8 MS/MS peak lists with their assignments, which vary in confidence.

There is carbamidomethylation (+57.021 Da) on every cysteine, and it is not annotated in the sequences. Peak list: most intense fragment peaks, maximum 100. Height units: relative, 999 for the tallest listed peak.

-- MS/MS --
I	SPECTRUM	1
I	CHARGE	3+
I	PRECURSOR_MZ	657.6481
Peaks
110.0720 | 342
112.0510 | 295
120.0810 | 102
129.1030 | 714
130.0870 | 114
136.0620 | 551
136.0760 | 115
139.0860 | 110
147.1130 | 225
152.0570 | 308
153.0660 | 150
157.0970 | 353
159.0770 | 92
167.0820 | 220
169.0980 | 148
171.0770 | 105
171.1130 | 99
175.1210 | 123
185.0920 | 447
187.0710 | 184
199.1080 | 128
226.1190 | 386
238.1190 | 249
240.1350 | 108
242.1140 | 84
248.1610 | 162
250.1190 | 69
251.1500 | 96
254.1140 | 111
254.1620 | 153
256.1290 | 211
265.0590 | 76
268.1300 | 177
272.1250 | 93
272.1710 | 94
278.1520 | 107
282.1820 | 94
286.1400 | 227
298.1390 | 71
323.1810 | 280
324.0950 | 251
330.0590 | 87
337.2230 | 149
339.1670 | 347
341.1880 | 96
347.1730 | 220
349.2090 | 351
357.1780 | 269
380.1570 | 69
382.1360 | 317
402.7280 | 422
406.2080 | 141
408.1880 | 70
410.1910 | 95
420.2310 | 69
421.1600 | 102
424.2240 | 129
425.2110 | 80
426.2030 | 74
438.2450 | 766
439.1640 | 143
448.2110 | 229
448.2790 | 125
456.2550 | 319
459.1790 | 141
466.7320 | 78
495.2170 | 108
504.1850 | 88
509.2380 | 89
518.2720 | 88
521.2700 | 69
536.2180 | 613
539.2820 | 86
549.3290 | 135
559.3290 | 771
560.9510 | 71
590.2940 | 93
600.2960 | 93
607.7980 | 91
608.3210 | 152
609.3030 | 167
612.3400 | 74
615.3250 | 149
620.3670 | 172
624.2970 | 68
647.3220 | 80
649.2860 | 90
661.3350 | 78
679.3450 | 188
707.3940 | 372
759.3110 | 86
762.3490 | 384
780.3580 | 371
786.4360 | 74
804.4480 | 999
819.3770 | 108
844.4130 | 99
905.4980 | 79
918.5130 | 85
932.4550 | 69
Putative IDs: {"GVS[+79.9663]PTPSATSTTPSATVTTK": "95%"}
Modifications: phosphorylation on S3 | From protein: Dolichyl-diphosphooligosaccharide--protein glycosyltransferase subunit OST2 (NCU09216, Q1K6C9) | Protein positions: 13-32 | Species: Neurospora crassa
Peaks accounted for:
129.1030,a2
130.0870,y1-NH3
139.0860,b2-H2O
147.1130,y1
157.0970,b2
226.1190,b3-H3PO4
238.1190,internal PSA-H2O
248.1610,y2
256.1290,internal PSA
268.1300,internal TPS-H2O
286.1400,internal TPS
324.0950,b3
349.2090,y3
357.1780,internal TPSA
402.7280,y8++
424.2240,b5-H3PO4
448.2790,y4
504.1850,b5-H2O
521.2700,b6-H3PO4
549.3290,y5
620.3670,y6
679.3450,b8-H3PO4
707.3940,y7
759.3110,b8-H2O
786.4360,y8-H2O
804.4480,y8
905.4980,y9

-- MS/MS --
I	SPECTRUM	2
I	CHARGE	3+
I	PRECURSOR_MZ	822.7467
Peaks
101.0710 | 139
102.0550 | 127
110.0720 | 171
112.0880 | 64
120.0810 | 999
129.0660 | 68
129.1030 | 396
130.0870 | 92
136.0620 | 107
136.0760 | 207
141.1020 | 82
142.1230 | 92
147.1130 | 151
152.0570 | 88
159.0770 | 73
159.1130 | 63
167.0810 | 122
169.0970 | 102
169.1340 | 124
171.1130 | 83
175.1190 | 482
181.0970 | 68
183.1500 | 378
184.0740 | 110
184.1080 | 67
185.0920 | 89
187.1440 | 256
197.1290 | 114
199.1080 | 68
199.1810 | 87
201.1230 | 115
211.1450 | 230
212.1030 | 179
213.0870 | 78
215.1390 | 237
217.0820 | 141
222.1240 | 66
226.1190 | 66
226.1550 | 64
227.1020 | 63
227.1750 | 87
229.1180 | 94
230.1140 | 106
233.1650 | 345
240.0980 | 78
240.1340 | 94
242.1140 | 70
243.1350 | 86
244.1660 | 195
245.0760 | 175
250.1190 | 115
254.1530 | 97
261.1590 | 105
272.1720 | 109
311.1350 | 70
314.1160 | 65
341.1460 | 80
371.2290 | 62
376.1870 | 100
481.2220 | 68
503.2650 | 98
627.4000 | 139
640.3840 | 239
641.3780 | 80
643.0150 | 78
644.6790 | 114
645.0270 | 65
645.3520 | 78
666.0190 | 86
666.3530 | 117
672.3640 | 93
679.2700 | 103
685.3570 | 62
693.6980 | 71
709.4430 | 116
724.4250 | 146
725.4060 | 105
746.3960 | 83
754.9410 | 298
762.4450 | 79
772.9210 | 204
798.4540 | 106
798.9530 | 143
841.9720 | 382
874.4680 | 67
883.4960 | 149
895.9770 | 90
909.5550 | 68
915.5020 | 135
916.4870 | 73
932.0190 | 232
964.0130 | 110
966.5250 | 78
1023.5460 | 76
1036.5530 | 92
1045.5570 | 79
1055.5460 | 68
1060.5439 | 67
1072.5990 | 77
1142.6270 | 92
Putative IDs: {"LTGTS[+79.9663]PM[+15.9949]SSPIRPGYGKPSPLAR": "70%", "LTGT[+79.9663]SPM[+15.9949]SSPIRPGYGKPSPLAR": "15%"}
The site of the modification is ambiguous.
From protein: Glucan synthesis regulatory protein (cot-2, P38678) | Protein positions: 418-440 | Species: Neurospora crassa
Peaks accounted for (first sequence):
112.0880,immonium R-NH3
136.0760,immonium Y
175.1190,y1
187.1440,a2
197.1290,b2-H2O
215.1390,b2
244.1660,a3
254.1530,b3-H2O
503.2650,internal PGYGK
640.3840,y6
754.9410,y14++
798.4540,y15++
798.9530,y15++ 13C
841.9720,y16++
932.0190,y18-CH4SO++
964.0130,y18++
1142.6270,y11

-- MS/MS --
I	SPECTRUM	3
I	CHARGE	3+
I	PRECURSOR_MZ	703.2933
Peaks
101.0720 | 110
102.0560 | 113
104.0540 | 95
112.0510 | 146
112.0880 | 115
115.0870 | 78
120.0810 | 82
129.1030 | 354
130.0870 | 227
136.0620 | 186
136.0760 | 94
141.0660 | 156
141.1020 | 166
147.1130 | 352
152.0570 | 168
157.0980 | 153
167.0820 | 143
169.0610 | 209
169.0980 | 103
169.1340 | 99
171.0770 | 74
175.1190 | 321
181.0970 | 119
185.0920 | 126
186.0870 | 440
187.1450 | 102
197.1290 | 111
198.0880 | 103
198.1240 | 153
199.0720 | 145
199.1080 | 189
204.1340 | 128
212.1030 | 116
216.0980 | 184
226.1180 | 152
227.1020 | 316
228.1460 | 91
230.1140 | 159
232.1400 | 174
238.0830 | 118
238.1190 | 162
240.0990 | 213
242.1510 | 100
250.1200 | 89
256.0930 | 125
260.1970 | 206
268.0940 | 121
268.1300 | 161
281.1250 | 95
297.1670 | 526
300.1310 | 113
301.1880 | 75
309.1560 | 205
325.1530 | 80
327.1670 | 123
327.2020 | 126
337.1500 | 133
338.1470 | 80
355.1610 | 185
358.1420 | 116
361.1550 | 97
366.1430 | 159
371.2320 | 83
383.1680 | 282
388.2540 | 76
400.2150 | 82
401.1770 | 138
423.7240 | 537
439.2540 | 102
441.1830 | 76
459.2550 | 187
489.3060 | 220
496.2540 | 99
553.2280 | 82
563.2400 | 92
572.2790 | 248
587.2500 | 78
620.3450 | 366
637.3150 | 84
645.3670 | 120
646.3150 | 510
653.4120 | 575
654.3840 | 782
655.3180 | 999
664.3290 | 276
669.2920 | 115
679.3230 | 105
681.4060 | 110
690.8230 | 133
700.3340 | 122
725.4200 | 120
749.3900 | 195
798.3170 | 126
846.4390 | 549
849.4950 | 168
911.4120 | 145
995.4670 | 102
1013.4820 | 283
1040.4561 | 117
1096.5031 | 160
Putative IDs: {"ANNTIT[+79.9663]PSS[+79.9663]SEPEMTQIK": "25%", "ANNTIT[+79.9663]PS[+79.9663]SSEPEMTQIK": "25%", "ANNTITPS[+79.9663]S[+79.9663]SEPEMTQIK": "15%", "ANNTIT[+79.9663]PSSS[+79.9663]EPEMTQIK": "15%"}
The site of the modification is ambiguous.
Peaks accounted for (first sequence):
101.0720,immonium Q
102.0560,immonium E
104.0540,immonium M
129.1030,y1-H2O
130.0870,y1-NH3
147.1130,y1
169.0610,b2-NH3
186.0870,b2
260.1970,y2
300.1310,b3
358.1420,internal PEM
361.1550,internal MTQ
371.2320,y3-NH3
383.1680,b4-H2O
388.2540,y3
401.1770,b4
423.7240,y7++
489.3060,y4
496.2540,b5-H2O
587.2500,internal PEMTQ
620.3450,y5
700.3340,internal PEMTQI
749.3900,y6
846.4390,y7

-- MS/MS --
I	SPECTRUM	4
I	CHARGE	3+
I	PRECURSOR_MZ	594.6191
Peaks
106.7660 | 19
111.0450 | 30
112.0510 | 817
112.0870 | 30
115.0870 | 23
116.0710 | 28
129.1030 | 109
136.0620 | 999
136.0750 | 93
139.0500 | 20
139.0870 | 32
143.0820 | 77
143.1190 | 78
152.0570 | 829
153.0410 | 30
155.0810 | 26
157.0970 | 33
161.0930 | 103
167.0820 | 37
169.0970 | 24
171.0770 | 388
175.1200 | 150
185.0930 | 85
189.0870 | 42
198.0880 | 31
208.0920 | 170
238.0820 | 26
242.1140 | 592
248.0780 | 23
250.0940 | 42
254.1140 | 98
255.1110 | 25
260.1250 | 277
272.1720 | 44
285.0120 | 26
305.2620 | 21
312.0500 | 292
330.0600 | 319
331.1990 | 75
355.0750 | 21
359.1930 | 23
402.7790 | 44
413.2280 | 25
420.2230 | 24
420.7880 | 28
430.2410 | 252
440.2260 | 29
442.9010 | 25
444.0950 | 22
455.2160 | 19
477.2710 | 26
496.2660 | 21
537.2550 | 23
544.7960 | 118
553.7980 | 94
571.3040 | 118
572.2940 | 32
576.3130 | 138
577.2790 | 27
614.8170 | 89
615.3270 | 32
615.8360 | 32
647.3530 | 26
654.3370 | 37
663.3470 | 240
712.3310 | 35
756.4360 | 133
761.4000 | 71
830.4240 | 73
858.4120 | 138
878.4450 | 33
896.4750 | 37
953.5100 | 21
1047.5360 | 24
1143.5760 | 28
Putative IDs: {"TSAVPSSTGAS[+79.9663]PTKPSAR": "98%"}
Modifications: phosphorylation on S11 | From protein: ELK domain-containing protein (NCU04826, Q7S6K9) | Protein positions: 191-208 | Species: Neurospora crassa
Peaks accounted for:
112.0870,immonium R-NH3
161.0930,a2
171.0770,b2-H2O
175.1200,y1
189.0870,b2
242.1140,b3-H2O
260.1250,b3
331.1990,a4
359.1930,b4
413.2280,y8-H3PO4++
430.2410,y4
571.3040,y12-H3PO4++
614.8170,y13-H3PO4++
663.3470,y14-H3PO4++
712.3310,y14++
756.4360,y7
953.5100,y10-H3PO4

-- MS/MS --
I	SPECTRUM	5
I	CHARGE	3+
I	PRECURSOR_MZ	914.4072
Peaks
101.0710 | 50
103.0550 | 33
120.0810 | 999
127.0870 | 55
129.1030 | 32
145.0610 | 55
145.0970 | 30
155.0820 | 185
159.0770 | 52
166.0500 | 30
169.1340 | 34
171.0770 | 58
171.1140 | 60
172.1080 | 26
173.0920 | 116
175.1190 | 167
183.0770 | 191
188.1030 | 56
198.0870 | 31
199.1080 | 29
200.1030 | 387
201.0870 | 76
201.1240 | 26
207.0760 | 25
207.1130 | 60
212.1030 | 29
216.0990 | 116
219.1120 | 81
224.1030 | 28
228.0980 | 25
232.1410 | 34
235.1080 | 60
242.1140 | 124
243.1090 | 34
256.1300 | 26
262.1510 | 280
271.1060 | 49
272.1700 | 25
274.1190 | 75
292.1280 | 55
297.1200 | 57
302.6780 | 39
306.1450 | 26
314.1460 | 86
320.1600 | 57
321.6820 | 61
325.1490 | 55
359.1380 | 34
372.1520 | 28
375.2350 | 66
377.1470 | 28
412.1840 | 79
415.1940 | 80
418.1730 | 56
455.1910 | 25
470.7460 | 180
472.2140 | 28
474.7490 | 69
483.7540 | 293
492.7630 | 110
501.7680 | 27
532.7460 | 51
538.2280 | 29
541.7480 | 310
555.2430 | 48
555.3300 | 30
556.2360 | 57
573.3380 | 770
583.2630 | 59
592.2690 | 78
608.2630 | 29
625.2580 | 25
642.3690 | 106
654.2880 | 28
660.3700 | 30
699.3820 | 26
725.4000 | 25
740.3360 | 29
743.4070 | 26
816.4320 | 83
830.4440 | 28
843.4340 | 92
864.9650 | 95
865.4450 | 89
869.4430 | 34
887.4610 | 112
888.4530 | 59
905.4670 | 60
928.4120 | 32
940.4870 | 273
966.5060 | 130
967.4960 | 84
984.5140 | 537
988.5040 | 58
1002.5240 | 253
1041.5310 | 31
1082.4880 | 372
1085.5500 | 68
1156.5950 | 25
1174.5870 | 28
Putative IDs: {"AQNTGTSTGSFGSGSFATPGSTS[+79.9663]PTLSR": "95%"}
Modifications: phosphorylation on S23 | From protein: EF hand domain-containing protein (NCU09469, Q7SC12) | Protein positions: 797-824 | Species: Neurospora crassa
Peaks accounted for:
101.0710,immonium Q
120.0810,immonium F
127.0870,internal PG-CO
145.0610,internal GS
145.0970,internal AT-CO
155.0820,internal PG
159.0770,internal TG
171.1140,internal TP-CO
172.1080,a2
173.0920,internal AT
175.1190,y1
183.0770,b2-NH3
188.1030,internal NT-CO
198.0870,internal NT-H2O
199.1080,internal TP
200.1030,b2
201.1240,internal LS
207.1130,internal SF-CO
216.0990,internal NT
219.1120,internal FA
224.1030,internal PGS-H2O
235.1080,internal SF
242.1140,internal PGS
243.1090,internal QN
256.1300,internal TPG
262.1510,y2
274.1190,internal GSF-H2O
292.1280,internal GSF
297.1200,b3-NH3
306.1450,internal SFA
314.1460,b3
320.1600,internal FAT
321.6820,y6-H3PO4++
375.2350,y3
415.1940,b4
455.1910,b5-NH3
472.2140,b5
492.7630,y10-H3PO4++
532.7460,y10-H2O++
541.7480,y10++
555.3300,y5-H2O
556.2360,b6-NH3
573.3380,y5
583.2630,y11-H2O++
592.2690,y11++
740.3360,y6
743.4070,y7-H3PO4
830.4440,y8-H3PO4
887.4610,y9-H3PO4
928.4120,y8
984.5140,y10-H3PO4
1082.4880,y10
1085.5500,y11-H3PO4
1156.5950,y12-H3PO4

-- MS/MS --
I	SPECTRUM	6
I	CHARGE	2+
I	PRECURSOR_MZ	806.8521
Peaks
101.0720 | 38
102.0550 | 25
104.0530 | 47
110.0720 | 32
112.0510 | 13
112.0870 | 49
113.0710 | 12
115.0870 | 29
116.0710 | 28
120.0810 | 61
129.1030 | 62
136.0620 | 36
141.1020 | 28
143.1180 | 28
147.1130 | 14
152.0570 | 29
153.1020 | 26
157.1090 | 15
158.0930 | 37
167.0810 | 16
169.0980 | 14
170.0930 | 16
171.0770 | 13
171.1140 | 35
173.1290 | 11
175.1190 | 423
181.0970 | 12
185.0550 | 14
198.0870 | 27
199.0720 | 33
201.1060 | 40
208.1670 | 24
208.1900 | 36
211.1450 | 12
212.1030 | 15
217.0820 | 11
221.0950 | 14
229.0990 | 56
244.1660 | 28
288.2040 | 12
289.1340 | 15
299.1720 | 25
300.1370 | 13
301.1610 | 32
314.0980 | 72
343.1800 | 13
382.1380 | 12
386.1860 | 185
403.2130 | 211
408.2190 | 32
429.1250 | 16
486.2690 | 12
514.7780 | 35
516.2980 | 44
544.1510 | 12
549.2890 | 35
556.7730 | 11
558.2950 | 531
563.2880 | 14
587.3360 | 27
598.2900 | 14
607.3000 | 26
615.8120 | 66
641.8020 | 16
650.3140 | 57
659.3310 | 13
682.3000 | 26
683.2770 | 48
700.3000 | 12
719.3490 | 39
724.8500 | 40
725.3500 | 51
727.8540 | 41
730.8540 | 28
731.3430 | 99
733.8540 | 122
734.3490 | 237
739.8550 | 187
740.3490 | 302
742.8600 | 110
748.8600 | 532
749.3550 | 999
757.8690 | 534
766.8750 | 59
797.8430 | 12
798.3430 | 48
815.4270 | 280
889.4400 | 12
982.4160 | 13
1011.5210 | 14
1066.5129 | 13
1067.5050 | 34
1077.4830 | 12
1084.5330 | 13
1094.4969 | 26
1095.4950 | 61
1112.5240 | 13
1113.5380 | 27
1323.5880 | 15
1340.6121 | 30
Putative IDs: {"QSS[+79.9663]DSGRPMAIPMR": "85%", "QS[+79.9663]SDSGRPMAIPMR": "10%"}
The site of the modification is ambiguous.
Modifications: phosphorylation on S3 | From protein: non-specific serine/threonine protein kinase (stk-10, V5IQP2) | Protein positions: 219-232 | Species: Neurospora crassa
Peaks accounted for (first sequence):
101.0720,a1
104.0530,immonium M
112.0870,immonium R-NH3
157.1090,y1-H2O
158.0930,y1-NH3
175.1190,y1
198.0870,b2-H2O
199.0720,b2-NH3
289.1340,y2-NH3
300.1370,internal PMA
301.1610,internal SGR
386.1860,y3-NH3
403.2130,y3
408.2190,y7++
486.2690,y8++
514.7780,y9++
516.2980,y4
549.2890,y10-H2O++
558.2950,y10++
587.3360,y5
607.3000,y11-NH3++
615.8120,y11++
650.3140,y12-H3PO4++
700.3000,b7-H3PO4
757.8690,precursor-H3PO4++
797.8430,precursor-H2O++
798.3430,precursor-NH3++
815.4270,y7
1011.5210,y9-NH3
1112.5240,b11-H3PO4
1340.6121,b13-H3PO4

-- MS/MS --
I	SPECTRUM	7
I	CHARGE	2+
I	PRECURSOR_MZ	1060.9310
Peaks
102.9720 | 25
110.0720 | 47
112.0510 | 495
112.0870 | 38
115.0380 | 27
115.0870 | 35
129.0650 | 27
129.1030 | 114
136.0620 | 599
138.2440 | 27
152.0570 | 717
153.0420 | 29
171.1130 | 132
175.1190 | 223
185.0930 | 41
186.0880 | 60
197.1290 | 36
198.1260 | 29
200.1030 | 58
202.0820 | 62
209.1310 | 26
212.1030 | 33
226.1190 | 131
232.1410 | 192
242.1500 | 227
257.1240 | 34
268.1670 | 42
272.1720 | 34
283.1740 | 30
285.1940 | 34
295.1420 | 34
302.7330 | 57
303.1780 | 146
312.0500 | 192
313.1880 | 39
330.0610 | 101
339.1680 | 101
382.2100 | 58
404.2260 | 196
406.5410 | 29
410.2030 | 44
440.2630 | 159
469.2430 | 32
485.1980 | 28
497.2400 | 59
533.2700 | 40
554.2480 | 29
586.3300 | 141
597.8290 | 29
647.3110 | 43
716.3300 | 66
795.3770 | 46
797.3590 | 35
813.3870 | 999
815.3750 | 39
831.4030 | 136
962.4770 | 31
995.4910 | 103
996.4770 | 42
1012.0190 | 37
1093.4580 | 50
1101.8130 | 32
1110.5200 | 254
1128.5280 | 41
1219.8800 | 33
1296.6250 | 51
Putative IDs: {"LGAANSDS[+79.9663]VDSLPS[+79.9663]NETAGR": "55%", "LGAANS[+79.9663]DSVDSLPS[+79.9663]NETAGR": "25%", "LGAANSDSVDS[+79.9663]LPS[+79.9663]NETAGR": "10%", "LGAANSDS[+79.9663]VDS[+79.9663]LPSNETAGR": "5%"}
The site of the modification is ambiguous.
From protein: Oxysterol binding protein (NCU04610, Q1K6B0) | Protein positions: 183-202 | Species: Neurospora crassa
Peaks accounted for (first sequence):
112.0870,immonium R-NH3
171.1130,b2
175.1190,y1
200.1030,internal GAA
232.1410,y2
242.1500,b3
257.1240,internal AAN
285.1940,a4
303.1780,y3
313.1880,b4
404.2260,y4
410.2030,b5-NH3
497.2400,b6-NH3
533.2700,y5
647.3110,y6
716.3300,y7-H3PO4
813.3870,y8-H3PO4
1128.5280,y11-H3PO4

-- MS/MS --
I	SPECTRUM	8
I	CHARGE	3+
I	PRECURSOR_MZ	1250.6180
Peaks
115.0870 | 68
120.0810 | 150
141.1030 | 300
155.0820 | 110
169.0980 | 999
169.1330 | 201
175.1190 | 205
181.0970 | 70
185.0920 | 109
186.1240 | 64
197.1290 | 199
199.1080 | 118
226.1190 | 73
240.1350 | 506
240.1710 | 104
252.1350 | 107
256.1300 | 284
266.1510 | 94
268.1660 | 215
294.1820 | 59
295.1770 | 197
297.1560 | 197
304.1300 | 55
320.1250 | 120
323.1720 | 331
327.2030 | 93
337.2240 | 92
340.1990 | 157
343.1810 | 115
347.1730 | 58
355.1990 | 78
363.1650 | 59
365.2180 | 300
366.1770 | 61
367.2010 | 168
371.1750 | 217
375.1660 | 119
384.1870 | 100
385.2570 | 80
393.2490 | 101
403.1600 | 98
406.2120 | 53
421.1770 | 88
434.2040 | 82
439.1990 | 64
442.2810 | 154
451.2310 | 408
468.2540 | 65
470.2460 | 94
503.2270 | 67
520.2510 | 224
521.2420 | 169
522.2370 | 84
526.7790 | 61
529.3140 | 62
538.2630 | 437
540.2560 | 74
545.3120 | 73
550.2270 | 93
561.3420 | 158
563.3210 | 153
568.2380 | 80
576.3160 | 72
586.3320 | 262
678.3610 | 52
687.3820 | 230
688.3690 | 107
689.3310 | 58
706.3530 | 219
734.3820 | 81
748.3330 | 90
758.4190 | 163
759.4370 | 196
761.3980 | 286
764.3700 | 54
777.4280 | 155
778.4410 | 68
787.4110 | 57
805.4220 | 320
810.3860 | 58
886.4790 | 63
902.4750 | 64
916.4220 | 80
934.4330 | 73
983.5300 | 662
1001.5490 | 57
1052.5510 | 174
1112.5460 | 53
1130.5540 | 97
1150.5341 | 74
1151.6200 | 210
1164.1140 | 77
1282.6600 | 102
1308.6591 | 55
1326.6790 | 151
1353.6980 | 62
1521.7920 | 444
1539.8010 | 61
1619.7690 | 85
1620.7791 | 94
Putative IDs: {"FDGFTPTPAPVPVPGPAQSPAVPAAMVS[+79.9663]PQATGSGPIR": "98%"}
Modifications: phosphorylation on S28 | From protein: EF hand domain-containing protein (NCU09469, Q7SC12) | Protein positions: 107-144 | Species: Neurospora crassa
Peaks accounted for:
120.0810,immonium F
175.1190,y1
226.1190,internal GPA
240.1350,internal PAA
252.1350,internal PGP
256.1300,internal SPA
266.1510,internal PAP
268.1660,internal APV
294.1820,internal PVP
297.1560,internal PAQ
320.1250,b3
323.1720,internal PGPA
355.1990,internal SPAV
365.2180,internal PAPV
367.2010,internal PTPA
371.1750,internal PAAM
384.1870,internal PAQS
385.2570,y3
393.2490,internal PVPV
442.2810,y4
451.2310,internal PGPAQ
470.2460,internal PAAMV
526.7790,y11-H3PO4++
529.3140,y5
538.2630,internal PGPAQS
550.2270,b5-H2O
561.3420,internal PAPVPV
563.3210,internal PTPAPV
568.2380,b5
576.3160,y12-H3PO4++
586.3320,y6
687.3820,y7
748.3330,b7-H2O
758.4190,y8
761.3980,y16-H3PO4++
810.3860,y16++
886.4790,y9
916.4220,b9-H2O
934.4330,b9
983.5300,y10
1052.5510,y11-H3PO4
1112.5460,b11-H2O
1130.5540,b11
1150.5341,y11
1151.6200,y12-H3PO4
1282.6600,y13-H3PO4
1308.6591,b13-H2O
1326.6790,b13
1353.6980,y14-H3PO4
1521.7920,y16-H3PO4
1619.7690,y16
1620.7791,y16 13C

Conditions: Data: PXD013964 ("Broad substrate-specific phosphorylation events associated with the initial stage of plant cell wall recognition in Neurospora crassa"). Species sampled: Neurospora crassa. Enzyme used for proteolysis: trypsin. Mass spectrometer used: Q Exactive.